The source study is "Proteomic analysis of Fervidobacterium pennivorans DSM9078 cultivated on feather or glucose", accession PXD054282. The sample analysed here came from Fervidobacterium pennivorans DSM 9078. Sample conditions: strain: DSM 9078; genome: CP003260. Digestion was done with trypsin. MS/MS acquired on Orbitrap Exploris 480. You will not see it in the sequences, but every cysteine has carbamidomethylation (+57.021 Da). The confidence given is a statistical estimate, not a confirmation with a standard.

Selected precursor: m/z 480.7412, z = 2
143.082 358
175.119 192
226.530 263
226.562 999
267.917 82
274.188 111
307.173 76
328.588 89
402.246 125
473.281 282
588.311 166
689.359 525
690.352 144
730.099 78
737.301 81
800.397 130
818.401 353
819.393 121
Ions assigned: 175.119 is y(1) | 274.188 is y(2) | 402.246 is y(3) | 473.281 is y(4) | 588.311 is y(5) | 689.359 is y(6) | 818.401 is y(7) | 143.082 is b(2) | 800.397 is y(7)-H2O
Proposed peptide: AAETDAQVR (99%)
Elemental formula: C38H65N13O16
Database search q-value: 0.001
Protein match: ABC-type dipeptide transport system, periplasmic component (Ferpe_0304, H9UAA2)
Residues: 554-562
Species: Fervidobacterium pennivorans
Termini: one end was not made by the enzyme